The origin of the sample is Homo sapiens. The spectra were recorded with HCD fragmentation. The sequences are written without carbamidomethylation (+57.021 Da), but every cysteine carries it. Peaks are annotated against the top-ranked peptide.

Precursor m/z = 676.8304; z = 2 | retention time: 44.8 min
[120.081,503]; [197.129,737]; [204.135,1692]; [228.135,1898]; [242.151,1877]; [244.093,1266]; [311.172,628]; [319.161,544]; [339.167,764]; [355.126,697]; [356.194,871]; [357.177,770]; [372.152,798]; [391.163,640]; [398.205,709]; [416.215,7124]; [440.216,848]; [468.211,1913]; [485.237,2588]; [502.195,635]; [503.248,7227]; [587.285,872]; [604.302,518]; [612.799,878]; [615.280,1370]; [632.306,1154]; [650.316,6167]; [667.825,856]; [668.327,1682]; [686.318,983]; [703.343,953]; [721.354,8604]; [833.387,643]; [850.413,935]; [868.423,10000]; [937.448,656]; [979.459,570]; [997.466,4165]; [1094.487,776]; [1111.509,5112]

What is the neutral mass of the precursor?
1351.646 Da [(m/z − 1.00728) × 2].

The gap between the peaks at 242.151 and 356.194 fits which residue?
The gap amounts to 114.043; the matching residue is asparagine (N) at residue mass 114.043.

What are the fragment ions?
204.135	y2
319.161	y3
416.215	y4
503.248	y5
650.316	y6
721.354	y7
868.423	y8
997.466	y9
1111.509	y10
612.799	y11(2+)
242.151	b3
356.194	b4
485.237	b5
632.306	b6
703.343	b7
850.413	b8
937.448	b9
398.205	y4-18
979.459	y9-18
1094.487	y10-17
339.167	b4-17
468.211	b5-17
615.280	b6-17
686.318	b7-17
833.387	b8-17
667.825	p-18(2+)
228.135	int. LN
244.093	int. NE
357.177	int. LNE
391.163	int. NEF
120.081	imm F

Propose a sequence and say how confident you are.
1) GALNEFAFSPDGK - 99%